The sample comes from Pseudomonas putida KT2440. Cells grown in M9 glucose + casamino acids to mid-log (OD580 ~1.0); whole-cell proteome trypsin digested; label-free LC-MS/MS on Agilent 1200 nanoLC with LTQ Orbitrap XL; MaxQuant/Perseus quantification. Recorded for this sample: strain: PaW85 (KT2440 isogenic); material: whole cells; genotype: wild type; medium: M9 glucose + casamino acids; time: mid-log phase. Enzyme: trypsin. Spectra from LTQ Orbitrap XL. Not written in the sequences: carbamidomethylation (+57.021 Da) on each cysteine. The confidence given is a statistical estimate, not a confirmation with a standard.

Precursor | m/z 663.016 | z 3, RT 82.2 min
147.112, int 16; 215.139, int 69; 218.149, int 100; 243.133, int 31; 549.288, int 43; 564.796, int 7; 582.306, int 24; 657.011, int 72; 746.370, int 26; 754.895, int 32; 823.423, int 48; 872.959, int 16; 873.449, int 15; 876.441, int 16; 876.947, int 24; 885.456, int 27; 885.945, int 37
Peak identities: 147.112 y_1 +K; 218.149 y_2 +A; 746.370 y_7; 754.895 y_13²⁺; 823.423 y_14²⁺ +H; 549.288 y_14³⁺; 872.959 y_15²⁺ +V; 582.306 y_15³⁺; 243.133 b_2 +EI; 564.796 b_9²⁺; 885.456 b_15²⁺; 876.441 b_15-H2O²⁺; 876.947 b_15-NH3²⁺; 215.139 a_2; 657.011 p-H2O³⁺
Hits:
1. EIVHELNRHIIGQDDAK, highly likely
Formula: C85H139N27O28 | Theoretical neutral mass: 1986.0283 Da | Intensity explained: 91% | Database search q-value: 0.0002 | Protein: ATP-dependent protease ATPase subunit HslU (hslU, Q88D27) | Taxon: Pseudomonas putida | Measured neutral mass: 1986.026 Da